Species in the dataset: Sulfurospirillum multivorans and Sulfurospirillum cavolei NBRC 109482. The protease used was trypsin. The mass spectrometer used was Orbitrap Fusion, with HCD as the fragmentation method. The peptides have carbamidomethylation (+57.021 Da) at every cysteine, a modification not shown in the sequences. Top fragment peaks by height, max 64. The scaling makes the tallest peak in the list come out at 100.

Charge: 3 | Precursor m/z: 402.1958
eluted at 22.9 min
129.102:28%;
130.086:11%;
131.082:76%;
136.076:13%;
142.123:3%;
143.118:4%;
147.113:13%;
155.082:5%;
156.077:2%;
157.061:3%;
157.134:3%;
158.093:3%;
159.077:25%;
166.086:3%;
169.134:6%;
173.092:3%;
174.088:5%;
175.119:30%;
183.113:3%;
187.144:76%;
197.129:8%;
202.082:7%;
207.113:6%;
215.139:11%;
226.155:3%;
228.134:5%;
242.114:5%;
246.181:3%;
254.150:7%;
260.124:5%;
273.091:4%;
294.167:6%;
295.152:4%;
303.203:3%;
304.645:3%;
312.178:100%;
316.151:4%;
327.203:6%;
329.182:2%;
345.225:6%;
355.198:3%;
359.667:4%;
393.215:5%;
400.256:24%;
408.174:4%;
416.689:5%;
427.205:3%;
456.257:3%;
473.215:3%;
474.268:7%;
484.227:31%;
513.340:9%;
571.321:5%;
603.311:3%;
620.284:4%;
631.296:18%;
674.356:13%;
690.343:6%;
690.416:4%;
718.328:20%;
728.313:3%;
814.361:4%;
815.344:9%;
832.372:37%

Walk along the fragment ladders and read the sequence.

A neutral mass of 1203.566 Da follows from the precursor at m/z 402.1958 with charge 3+.

y series, read from the C-terminus, starting from water plus a proton (19.018):
y1 175.119: +156.101 = R
y2 312.178: +137.059 = H
y3 427.205: +115.027 = D
y4 484.227: +57.022 = G
y5 631.296: +147.069 = F
y6 718.328: +87.032 = S
y7 832.372: +114.044 = N
Spacing between the final y ion and MH+: 372.20 = a stretch of undetermined residues

Beginning at a proton (1.007), read the b ions from the N-terminus:
b2 159.077: +158.070 = a mass that would fit A + S, or G + T
b3 260.124: +101.047 = T

Given the precursor mass, the b ion at 260.124 and the y ion at 832.372 break bonds that are 113.08 apart: L/I

Reading, N- to C-terminus: {158.070}TLNSFGDHR (unresolved stretches are given as masses). I and L are not distinguished.

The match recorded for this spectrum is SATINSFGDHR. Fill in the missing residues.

The gap of 158.070 is SA, calculated 158.069.
Whole peptide: calculated 1203.563 Da, measured 1203.566.

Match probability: 99%
Fragment matches:
312.178  y2
131.082  a2
187.144  internal TI-CO
832.372  y7
484.227  y4
175.119  y1
159.077  b2
718.328  y6
631.296  y5
215.139  internal TI
815.344  y7-NH3
197.129  internal TI-H2O
202.082  internal NS
294.167  y2-H2O
155.082  internal AT-H2O
174.088  internal NS-CO
242.114  b3-H2O
260.124  b3
416.689  y7²⁺
359.667  y6²⁺
814.361  y7-H2O
295.152  y2-NH3
316.151  y5²⁺
408.174  y7-NH3²⁺
427.205  y3
158.093  y1-NH3
173.092  internal AT
355.198  b4-H2O
329.182  internal TIN
Likely co-fragmented peptide: IGGVEAVR (2+, m/z 400.73): b3 228.134, b4 327.203, y3 345.225, y4 474.268